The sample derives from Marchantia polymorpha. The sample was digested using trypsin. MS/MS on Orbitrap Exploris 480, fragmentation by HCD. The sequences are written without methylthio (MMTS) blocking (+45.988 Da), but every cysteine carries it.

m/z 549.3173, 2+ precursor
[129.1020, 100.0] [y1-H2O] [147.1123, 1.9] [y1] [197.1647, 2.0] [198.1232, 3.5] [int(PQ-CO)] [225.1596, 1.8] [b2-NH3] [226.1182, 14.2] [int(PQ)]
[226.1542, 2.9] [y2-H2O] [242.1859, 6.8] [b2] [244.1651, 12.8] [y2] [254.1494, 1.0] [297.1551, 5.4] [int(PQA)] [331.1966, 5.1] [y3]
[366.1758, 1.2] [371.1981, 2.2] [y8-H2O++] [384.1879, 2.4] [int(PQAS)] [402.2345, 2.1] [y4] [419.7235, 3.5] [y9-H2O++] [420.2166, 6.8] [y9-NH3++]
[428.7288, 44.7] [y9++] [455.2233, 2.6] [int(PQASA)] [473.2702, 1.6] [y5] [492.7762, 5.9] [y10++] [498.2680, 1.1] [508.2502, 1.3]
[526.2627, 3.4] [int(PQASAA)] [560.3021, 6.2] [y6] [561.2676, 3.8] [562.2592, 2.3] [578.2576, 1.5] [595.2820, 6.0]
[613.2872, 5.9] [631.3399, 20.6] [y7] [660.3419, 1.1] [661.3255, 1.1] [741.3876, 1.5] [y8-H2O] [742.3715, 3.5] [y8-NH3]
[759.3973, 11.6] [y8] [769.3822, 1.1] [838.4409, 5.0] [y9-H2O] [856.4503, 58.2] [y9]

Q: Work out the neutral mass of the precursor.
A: The value is 1096.620 Da, the product of (m/z − 1.00728) and 2.

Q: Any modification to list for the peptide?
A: No.

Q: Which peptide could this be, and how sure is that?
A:
1. LKPQASAASPK | 99%